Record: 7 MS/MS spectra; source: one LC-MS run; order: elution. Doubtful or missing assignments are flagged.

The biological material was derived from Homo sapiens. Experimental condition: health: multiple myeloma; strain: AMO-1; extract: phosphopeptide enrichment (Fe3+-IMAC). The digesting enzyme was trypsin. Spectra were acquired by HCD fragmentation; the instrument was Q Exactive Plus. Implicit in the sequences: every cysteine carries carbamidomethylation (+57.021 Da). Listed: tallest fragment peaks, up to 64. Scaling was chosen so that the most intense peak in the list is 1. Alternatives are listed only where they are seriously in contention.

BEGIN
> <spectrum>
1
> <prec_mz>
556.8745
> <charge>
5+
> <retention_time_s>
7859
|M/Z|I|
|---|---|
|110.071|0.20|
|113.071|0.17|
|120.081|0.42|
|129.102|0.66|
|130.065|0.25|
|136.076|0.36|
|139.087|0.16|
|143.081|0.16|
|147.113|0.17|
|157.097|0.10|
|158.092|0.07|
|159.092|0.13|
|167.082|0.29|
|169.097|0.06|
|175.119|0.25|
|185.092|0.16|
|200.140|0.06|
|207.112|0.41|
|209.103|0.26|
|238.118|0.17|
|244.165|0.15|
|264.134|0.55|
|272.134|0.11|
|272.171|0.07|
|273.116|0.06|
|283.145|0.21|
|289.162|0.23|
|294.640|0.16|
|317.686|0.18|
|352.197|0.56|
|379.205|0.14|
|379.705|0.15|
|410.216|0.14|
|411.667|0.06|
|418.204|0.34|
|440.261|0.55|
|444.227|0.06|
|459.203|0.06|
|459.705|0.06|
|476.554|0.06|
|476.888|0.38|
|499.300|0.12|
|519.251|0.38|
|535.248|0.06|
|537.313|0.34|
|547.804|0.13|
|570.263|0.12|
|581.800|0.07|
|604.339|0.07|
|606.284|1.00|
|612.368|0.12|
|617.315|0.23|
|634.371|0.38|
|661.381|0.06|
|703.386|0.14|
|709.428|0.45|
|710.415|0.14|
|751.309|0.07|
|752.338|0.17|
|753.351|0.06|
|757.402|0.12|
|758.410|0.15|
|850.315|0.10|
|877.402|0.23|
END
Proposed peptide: AHGCFPEGRS(+79.97)PPGAAASAAAKPPPLSAK (about even)
Labelled peaks: {"y_1": 147.113, "y_6": 612.368, "y_7": 709.428, "b_2": 209.103, "b_14²⁺": 751.309, "y_1-H2O": 129.102, "y_2-H2O": 200.140, "H immonium": 110.071, "F immonium": 120.081}

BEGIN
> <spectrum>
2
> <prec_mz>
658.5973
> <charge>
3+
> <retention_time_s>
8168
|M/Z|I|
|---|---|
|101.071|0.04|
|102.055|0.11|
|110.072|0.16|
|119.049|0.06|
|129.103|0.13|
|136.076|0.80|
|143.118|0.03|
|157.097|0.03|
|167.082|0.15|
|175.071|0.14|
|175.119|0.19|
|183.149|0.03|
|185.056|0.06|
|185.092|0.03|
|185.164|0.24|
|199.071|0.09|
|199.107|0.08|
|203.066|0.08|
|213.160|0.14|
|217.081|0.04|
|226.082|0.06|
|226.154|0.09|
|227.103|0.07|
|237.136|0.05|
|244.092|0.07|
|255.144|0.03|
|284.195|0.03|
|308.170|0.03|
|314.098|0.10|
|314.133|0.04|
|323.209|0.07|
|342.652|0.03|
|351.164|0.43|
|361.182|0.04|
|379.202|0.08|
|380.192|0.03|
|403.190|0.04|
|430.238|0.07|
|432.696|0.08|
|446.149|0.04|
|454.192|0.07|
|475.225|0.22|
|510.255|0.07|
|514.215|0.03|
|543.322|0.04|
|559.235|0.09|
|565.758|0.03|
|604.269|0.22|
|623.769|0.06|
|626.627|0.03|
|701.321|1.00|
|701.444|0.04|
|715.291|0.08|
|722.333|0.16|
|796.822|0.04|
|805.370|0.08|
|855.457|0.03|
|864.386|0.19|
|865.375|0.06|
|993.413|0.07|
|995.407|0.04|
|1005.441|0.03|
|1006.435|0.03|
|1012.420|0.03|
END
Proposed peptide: DSENLAS(+79.97)PSEYPENGER (highly likely)
Labelled peaks: {"y_1": 175.119, "y_3": 361.182, "y_4": 475.225, "y_5": 604.269, "y_6": 701.321, "y_6²⁺": 351.164, "y_7": 864.386, "y_7²⁺": 432.696, "b_2": 203.066, "b_4": 446.149, "b_5": 559.235, "y_6-NH3²⁺": 342.652, "y_11-H3PO4²⁺": 623.769, "b_2-H2O": 185.056, "b_3-H2O": 314.098, "b_10-H3PO4": 1012.420, "a_2": 175.071, "internal PS-CO": 157.097, "internal PS-H2O": 167.082, "internal PS": 185.092, "internal SE-H2O": 199.071, "internal PE-CO": 199.107, "internal SE": 217.081, "internal EN-H2O": 226.082, "internal PE": 227.103, "internal EN": 244.092, "internal PSE": 314.133, "E immonium": 102.055, "Y immonium": 136.076}

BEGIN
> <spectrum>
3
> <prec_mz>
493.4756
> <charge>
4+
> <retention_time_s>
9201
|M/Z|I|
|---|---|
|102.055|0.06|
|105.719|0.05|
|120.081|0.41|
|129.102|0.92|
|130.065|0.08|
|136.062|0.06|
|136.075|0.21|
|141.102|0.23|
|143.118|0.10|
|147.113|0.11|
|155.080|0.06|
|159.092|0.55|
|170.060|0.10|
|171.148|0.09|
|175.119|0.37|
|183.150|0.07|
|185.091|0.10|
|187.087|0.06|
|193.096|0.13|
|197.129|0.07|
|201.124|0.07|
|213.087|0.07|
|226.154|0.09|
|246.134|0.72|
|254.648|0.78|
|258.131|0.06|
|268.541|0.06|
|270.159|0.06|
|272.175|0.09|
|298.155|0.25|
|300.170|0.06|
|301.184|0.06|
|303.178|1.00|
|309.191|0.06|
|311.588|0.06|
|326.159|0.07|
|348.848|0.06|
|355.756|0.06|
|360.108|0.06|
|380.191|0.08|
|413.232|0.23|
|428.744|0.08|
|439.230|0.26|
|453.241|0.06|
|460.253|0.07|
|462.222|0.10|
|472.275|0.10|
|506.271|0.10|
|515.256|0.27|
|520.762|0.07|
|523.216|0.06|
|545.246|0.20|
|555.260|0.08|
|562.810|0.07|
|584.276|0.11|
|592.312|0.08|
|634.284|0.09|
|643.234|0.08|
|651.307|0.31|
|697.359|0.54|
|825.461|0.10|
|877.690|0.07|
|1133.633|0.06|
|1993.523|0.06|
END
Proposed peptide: KPSGS(+79.97)PDLWKLS(+79.97)PDQR (more likely than not); or KPS(+79.97)GSPDLWKLS(+79.97)PDQR (less likely)
Labelled peaks, assuming the first: {"y_1": 175.119, "y_2": 303.178, "y_4": 515.256, "y_4²⁺": 258.131, "y_7²⁺": 462.222, "y_8²⁺": 555.260, "b_2": 226.154, "y_5-H3PO4": 584.276, "y_6-H3PO4": 697.359, "y_7-H3PO4": 825.461, "y_7-H3PO4²⁺": 413.232, "y_8-H3PO4²⁺": 506.271, "y_9-H3PO4²⁺": 562.810, "b_5-H3PO4": 439.230, "b_7-H3PO4": 651.307, "b_7-H3PO4²⁺": 326.159, "W immonium": 159.092}

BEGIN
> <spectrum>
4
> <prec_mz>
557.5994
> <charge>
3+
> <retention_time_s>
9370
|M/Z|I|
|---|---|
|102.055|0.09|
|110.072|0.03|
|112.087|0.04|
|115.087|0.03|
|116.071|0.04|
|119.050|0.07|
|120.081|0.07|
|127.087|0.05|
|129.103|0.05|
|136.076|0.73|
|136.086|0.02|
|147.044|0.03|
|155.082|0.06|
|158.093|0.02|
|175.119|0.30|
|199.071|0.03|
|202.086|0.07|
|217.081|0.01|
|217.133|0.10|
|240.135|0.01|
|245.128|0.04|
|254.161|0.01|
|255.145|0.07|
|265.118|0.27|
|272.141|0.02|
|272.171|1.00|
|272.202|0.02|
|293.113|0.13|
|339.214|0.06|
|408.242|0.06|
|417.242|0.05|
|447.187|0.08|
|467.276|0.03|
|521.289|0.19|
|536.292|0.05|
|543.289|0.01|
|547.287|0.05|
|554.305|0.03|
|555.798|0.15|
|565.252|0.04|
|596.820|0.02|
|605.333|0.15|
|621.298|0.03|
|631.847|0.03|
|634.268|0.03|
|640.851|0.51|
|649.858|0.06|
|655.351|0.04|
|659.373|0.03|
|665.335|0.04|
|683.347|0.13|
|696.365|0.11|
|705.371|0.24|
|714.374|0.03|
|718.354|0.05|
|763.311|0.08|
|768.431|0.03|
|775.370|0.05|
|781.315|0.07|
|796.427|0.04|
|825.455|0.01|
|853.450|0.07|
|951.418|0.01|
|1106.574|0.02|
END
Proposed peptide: YEAVS(+79.97)PERLELER (almost certain)
Labelled peaks: {"y_1": 175.119, "y_3": 417.242, "y_5": 659.373, "y_6²⁺": 408.242, "y_8²⁺": 521.289, "b_2": 293.113, "y_1-NH3": 158.093, "y_9-H3PO4²⁺": 555.798, "y_10-H3PO4²⁺": 605.333, "y_11-H3PO4²⁺": 640.851, "y_12-H3PO4²⁺": 705.371, "a_2": 265.118, "E immonium": 102.055, "R-NH3 immonium": 112.087, "Y immonium": 136.076}

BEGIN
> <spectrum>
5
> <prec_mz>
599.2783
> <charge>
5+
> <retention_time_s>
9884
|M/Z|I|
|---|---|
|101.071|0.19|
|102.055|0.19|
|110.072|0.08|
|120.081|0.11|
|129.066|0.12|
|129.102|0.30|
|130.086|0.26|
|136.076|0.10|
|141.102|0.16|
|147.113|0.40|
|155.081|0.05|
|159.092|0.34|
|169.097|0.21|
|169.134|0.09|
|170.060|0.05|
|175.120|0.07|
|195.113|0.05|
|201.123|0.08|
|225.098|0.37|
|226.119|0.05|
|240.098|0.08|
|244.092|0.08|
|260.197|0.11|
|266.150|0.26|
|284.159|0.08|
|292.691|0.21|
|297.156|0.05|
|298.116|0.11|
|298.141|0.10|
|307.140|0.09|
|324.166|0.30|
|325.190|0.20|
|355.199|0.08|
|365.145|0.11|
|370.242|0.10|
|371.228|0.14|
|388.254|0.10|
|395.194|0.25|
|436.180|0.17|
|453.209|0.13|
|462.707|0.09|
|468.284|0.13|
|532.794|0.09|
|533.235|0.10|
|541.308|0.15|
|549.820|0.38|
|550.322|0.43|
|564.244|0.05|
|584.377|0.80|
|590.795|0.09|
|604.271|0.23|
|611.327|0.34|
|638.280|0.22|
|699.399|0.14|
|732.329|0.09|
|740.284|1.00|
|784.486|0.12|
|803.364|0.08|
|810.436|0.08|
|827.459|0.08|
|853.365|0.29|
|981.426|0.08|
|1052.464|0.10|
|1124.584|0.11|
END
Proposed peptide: SHVEDGDIAGAPASS(+79.97)PEAPPAEQDPVQLK (more likely than not); or SHVEDGDIAGAPAS(+79.97)SPEAPPAEQDPVQLK (less likely)
Labelled peaks, assuming the first: {"y_1": 147.113, "y_2": 260.197, "y_3": 388.254, "y_5": 584.377, "y_5²⁺": 292.691, "y_6": 699.399, "y_7": 827.459, "y_10": 1124.584, "y_11²⁺": 611.327, "b_2": 225.098, "b_3": 324.166, "b_4": 453.209, "b_7": 740.284, "b_8": 853.365, "b_9²⁺": 462.707, "b_10": 981.426, "b_11": 1052.464, "y_1-H2O": 129.102, "y_1-NH3": 130.086, "y_3-H2O": 370.242, "y_3-NH3": 371.228, "y_7-NH3": 810.436, "internal AG": 129.066, "internal AP-CO": 141.102, "internal AP": 169.097, "internal PP": 195.113, "internal GAP": 226.119, "internal QD": 244.092, "internal APP": 266.150, "internal AGAP": 297.156, "internal PEA": 298.141, "internal PVQ": 325.190, "internal PEAP": 395.194, "internal PPAEQD": 638.280, "Q immonium": 101.071, "E immonium": 102.055, "H immonium": 110.072}

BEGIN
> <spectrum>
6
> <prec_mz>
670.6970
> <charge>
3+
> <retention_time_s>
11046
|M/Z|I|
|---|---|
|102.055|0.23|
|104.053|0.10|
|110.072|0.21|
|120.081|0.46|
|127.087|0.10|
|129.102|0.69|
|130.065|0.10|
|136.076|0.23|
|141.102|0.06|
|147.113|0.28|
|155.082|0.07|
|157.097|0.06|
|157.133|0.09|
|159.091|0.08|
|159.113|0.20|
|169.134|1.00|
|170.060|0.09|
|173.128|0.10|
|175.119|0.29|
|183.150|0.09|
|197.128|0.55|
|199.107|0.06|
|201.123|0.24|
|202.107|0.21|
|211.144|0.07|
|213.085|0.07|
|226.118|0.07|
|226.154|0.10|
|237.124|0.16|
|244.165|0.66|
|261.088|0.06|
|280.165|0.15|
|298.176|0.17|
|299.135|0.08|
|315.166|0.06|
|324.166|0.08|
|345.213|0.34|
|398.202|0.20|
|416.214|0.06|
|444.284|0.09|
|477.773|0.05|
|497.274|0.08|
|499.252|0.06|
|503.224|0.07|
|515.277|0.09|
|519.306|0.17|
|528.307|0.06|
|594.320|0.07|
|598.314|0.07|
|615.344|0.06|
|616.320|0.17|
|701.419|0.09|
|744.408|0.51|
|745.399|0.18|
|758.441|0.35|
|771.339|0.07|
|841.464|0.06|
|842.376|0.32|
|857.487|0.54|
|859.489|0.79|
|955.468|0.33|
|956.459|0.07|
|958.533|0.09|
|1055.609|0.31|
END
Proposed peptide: KLS(+79.97)QSFALPVTGGTVVTPK (about even); or KLSQS(+79.97)FALPVTGGTVVTPK (about even)
Labelled peaks, assuming the first: {"y_1": 147.113, "y_2": 244.165, "y_3": 345.213, "y_4": 444.284, "y_7": 701.419, "y_8": 758.441, "y_9": 859.489, "y_11": 1055.609, "y_11²⁺": 528.307, "b_6": 771.339, "b_7": 842.376, "b_8": 955.468, "y_1-H2O": 129.102, "y_2-H2O": 226.154, "y_11-H2O²⁺": 519.306, "b_7-H3PO4": 744.408, "b_8-H3PO4": 857.487, "b_9-H3PO4²⁺": 477.773, "internal PV-CO": 169.134, "internal VT-CO": 173.128, "internal LP-CO": 183.150, "internal PV": 197.128, "internal TP": 199.107, "internal VT": 201.123, "internal LP": 211.144, "internal PVT-H2O": 280.165, "internal PVT": 298.176, "internal VTGG": 315.166, "F immonium": 120.081}

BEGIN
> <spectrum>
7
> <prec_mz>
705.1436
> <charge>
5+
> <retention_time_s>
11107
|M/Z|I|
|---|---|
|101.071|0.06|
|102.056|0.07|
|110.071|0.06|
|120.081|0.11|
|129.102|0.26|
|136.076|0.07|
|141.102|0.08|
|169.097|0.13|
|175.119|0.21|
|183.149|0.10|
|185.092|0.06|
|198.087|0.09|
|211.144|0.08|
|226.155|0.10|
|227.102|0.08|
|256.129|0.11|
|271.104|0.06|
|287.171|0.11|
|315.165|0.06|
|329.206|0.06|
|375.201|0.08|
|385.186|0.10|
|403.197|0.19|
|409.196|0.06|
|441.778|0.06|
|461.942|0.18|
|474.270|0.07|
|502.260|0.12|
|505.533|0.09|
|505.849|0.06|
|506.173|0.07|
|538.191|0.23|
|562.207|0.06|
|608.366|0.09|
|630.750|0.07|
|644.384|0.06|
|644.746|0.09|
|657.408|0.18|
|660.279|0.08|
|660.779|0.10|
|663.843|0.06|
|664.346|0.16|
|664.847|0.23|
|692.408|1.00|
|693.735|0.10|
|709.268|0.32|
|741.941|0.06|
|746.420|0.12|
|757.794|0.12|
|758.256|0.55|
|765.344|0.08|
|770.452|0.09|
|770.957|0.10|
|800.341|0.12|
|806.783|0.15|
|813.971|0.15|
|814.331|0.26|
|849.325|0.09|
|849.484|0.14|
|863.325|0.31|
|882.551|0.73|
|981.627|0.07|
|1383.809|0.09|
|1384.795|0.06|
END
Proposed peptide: RHDS(+79.97)SGSGHS(+79.97)AFEPLVASGVPASFVPKPGSLKR (less likely); or RHDSS(+79.97)GSGHS(+79.97)AFEPLVASGVPASFVPKPGSLKR (less likely); or RHDSSGS(+79.97)GHS(+79.97)AFEPLVASGVPASFVPKPGSLKR (less likely); or RHDS(+79.97)S(+79.97)GSGHSAFEPLVASGVPASFVPKPGSLKR (less likely)
Labelled peaks, assuming the first: {"y_1": 175.119, "y_6": 657.408, "y_6²⁺": 329.206, "y_8": 882.551, "y_8²⁺": 441.778, "y_9": 981.627, "y_11²⁺": 608.366, "y_13": 1383.809, "y_13²⁺": 692.408, "y_13³⁺": 461.942, "y_14²⁺": 741.941, "y_15²⁺": 770.452, "y_16²⁺": 813.971, "y_17²⁺": 849.484, "b_3": 409.196, "b_12²⁺": 693.735, "b_13²⁺": 758.256, "b_14²⁺": 806.783, "b_14³⁺": 538.191, "b_15²⁺": 863.325, "b_12-H3PO4²⁺": 644.746, "b_13-H3PO4²⁺": 709.268, "b_14-H3PO4²⁺": 757.794, "b_15-H3PO4²⁺": 814.331, "internal PA-CO": 141.102, "internal PA": 169.097, "internal PL-CO": 183.149, "internal PL": 211.144, "internal PK": 226.155, "internal EP": 227.102, "internal PAS": 256.129, "internal VASG": 315.165, "internal PASF": 403.197, "E immonium": 102.056, "H immonium": 110.071, "F immonium": 120.081, "y_15²⁺ M+1": 770.957}